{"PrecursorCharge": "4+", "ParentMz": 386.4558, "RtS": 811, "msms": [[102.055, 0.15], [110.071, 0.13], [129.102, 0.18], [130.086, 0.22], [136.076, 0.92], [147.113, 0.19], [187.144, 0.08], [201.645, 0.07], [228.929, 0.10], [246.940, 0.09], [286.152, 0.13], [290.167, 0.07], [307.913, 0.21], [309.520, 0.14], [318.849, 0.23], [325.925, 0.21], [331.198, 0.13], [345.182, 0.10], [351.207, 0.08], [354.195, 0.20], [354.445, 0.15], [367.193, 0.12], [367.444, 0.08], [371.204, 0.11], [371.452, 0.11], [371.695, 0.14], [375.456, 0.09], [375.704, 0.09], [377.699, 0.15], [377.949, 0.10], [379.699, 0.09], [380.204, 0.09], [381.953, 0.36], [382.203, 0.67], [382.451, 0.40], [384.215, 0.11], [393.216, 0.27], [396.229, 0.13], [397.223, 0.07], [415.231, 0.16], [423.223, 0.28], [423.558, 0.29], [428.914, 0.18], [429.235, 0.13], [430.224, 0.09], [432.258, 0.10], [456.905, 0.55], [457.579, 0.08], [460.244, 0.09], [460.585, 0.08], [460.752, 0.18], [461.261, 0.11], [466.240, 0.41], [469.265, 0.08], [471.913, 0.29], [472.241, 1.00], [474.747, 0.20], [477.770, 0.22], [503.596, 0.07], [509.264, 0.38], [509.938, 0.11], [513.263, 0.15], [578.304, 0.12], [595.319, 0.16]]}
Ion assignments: 102.055 (a1+), 129.102 (y1-H2O+), 130.086 (y1-NH3+), 136.076 (immonium Y), 147.113 (y1+), 286.152 (b4++), 354.195 (y10++++), 354.445 (y10++++ M+1), 379.699 (y5++), 381.953 (precursor-H2O++++), 382.203 (precursor-NH3++++), 382.451 (precursor-NH3++++ M+1), 384.215 (b6-H2O++), 393.216 (b6++), 415.231 (y3-NH3+), 423.223 (b9+++), 423.558 (b9+++ M+1), 428.914 (y9+++), 430.224 (y6++), 432.258 (y3+), 466.240 (b10+++), 474.747 (b7++), 578.304 (y4-NH3+), 595.319 (y4+)
Candidate: EERRITYYREK (prob. 99%)
Modifications: none
Calculated mass: 1541.7950 Da
Explained intensity: 48%
From protein: Eukaryotic translation initiation factor 3 subunit A (EIF3A, Q14152)
Protein positions: 800-810

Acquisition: The sample comes from Homo sapiens. The digest was prepared with trypsin. Spectra were acquired by HCD fragmentation.